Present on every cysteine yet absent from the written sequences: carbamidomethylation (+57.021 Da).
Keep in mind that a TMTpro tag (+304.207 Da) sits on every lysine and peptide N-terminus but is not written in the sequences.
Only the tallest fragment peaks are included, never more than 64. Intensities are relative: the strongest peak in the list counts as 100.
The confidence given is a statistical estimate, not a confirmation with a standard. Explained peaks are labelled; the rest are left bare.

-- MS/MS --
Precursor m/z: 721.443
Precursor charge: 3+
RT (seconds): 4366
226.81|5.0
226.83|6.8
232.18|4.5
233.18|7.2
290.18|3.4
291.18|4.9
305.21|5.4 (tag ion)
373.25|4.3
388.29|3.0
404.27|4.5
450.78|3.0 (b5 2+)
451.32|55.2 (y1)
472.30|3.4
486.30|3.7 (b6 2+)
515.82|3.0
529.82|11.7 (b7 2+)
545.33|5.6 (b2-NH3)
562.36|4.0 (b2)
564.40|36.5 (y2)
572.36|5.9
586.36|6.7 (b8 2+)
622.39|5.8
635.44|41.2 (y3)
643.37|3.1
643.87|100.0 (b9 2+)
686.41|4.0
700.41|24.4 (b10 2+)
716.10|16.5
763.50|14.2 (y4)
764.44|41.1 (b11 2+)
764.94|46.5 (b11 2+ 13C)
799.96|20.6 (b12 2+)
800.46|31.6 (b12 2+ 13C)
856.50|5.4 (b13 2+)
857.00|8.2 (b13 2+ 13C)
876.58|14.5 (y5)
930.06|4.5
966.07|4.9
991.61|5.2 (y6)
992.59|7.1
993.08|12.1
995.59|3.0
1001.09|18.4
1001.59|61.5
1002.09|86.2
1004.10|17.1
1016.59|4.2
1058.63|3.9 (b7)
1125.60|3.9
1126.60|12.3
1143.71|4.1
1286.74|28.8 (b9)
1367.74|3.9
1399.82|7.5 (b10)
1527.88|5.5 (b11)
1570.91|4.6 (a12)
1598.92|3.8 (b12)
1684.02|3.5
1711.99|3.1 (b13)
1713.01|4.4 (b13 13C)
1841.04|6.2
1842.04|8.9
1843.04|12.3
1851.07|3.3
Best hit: TRPIQASLDLQALK [0.99]
Observed mass: 2161.307 Da
Order taken from the database: T1-R2, P3-Q5

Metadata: The peptides result from digestion with trypsin. Mass spectrometer: Orbitrap Fusion Lumos.